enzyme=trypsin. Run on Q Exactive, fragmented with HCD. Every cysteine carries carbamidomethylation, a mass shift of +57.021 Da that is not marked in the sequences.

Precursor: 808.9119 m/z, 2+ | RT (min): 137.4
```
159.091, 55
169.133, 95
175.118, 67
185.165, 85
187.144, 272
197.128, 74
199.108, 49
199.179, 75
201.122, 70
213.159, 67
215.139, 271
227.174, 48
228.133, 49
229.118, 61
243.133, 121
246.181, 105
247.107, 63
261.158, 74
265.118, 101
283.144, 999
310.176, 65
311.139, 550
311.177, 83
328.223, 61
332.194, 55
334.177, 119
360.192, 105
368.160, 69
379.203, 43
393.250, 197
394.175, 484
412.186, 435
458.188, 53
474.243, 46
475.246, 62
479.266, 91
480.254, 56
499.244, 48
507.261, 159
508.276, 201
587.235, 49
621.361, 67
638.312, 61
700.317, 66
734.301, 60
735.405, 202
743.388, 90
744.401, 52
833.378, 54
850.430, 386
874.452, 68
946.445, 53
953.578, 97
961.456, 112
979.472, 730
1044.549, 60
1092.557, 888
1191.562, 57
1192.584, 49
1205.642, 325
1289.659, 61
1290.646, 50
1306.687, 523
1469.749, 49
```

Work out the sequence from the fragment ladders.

The neutral mass is 1615.809 Da for the 2+ precursor at m/z 808.9119.

The y ions, taken from the C-terminus, build up from water plus a proton (19.018):
y2 246.181: +227.163 = a gap (could be K + V, in either order)
y3 393.250: +147.069 = F
y4 508.276: +115.026 = D
y5 621.361: +113.085 = L/I
y6 735.405: +114.044 = N
y7 850.430: +115.025 = D
y8 979.472: +129.042 = E
y9 1092.557: +113.085 = L/I
y10 1205.642: +113.085 = L/I
y11 1306.687: +101.045 = T
y12 1469.749: +163.062 = Y
MH+ - last y ion: 147.07 = F

We read the b series from the N-terminus, starting from a proton (1.007):
b2 311.139: +310.132 = a gap (could be F + Y, in either order)
b3 412.186: +101.047 = T

These singly charged ions give only part of the sequence: FYTLLEDNLDF{227.163}. Any L could be I.

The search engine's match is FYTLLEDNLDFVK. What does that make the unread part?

227.163: VK, 227.163 by calculation
Total: 1615.813 Da calculated, 1615.809 Da from the precursor.

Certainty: 99%
Peaks accounted for: 246.181 y2 +VK, 393.250 y3 +F, 508.276 y4 +D, 621.361 y5 +L, 735.405 y6 +N, 850.430 y7 +D, 979.472 y8 +E, 1092.557 y9 +L, 1205.642 y10 +L, 1306.687 y11 +T, 1469.749 y12 +Y, 311.139 b2 +FY, 412.186 b3 +T, 961.456 y8-H2O, 1289.659 y11-NH3, 394.175 b3-H2O, 507.261 b4-H2O, 283.144 a2, 187.144 int. TL-CO, 197.128 int. TL-H2O, 199.179 int. LL-CO, 201.122 int. LD-CO, 215.139 int. TL, 227.174 int. LL, 228.133 int. NL, 229.118 int. LD, 243.133 int. LE, 247.107 int. YT-H2O, 265.118 int. YT, 328.223 int. TLL, 458.188 int. DNLD